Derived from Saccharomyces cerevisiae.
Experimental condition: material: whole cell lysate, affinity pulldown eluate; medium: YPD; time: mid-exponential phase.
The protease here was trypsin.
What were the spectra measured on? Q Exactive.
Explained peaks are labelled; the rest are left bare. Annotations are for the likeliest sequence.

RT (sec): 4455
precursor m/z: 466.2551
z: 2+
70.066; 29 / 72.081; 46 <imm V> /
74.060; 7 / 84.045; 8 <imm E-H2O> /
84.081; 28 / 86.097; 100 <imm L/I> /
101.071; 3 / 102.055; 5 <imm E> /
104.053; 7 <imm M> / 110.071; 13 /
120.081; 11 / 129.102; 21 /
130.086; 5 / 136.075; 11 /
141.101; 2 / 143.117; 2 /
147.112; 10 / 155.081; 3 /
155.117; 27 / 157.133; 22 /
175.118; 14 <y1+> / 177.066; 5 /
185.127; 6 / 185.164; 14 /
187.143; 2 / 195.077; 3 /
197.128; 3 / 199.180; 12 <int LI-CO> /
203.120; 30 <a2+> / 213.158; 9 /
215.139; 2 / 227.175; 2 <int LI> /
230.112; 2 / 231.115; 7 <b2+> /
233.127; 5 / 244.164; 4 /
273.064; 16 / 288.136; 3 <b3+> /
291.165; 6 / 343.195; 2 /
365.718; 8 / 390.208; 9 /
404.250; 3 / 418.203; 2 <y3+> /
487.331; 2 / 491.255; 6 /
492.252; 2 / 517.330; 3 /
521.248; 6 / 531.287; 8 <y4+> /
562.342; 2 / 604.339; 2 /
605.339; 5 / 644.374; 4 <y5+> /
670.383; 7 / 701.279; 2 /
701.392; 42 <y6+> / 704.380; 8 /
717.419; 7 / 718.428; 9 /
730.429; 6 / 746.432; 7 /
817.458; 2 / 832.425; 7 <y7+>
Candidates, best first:
* VMGLINER (prob. 99%)
Chemical formula: C39H70N12O12S | Precursor error: -0.0 ppm | Intensity explained: 44% | Cleavages seen: 6 of 7 | Organism: Saccharomyces cerevisiae | Precursor neutral mass: 930.496 Da
Probably co-isolated: VILITGASR/2 at m/z 465.29, with b2+ 213.16, y4+ 390.21, y5+ 491.26, y6+ 604.34, y7+ 717.42